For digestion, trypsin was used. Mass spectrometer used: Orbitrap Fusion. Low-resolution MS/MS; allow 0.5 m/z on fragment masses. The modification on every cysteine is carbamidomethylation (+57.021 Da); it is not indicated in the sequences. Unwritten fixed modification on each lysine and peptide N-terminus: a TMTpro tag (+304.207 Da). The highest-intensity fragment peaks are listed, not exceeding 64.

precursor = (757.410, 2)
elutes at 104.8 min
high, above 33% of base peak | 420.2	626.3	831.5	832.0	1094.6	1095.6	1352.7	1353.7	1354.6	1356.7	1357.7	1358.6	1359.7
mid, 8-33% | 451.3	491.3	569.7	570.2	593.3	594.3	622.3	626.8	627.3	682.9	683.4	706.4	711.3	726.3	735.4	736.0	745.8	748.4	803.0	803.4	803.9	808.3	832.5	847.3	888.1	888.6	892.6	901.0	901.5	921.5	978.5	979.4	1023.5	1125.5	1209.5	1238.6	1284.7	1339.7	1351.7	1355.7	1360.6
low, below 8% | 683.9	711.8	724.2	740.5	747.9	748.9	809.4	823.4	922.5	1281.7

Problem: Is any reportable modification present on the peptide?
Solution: Negative.

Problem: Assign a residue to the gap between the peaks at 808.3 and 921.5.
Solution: The gap amounts to 113.2; the matching residue is leucine or isoleucine (L/I) at residue mass 113.1.

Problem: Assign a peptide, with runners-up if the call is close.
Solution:
#1 DAMWIGFLTR 0.99

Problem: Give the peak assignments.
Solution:
y(9): 1094.6
b(1): 420.2
y(9) iso1: 1095.6
b(5): 921.5
y(7): 892.6
b(3): 622.3
p-18^2+: 748.4
b(4): 808.3
b(6): 978.5
y(5): 593.3
y(8): 1023.5
b(7): 1125.5
y(6): 706.4
b(9): 1339.7
b(8): 1238.6
b(2): 491.3
b(6) iso1: 979.4
b(5) iso1: 922.5
b(4) iso1: 809.4

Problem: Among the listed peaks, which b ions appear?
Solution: b1, b2, b3, b4, b5, b6, b7, b8 and b9.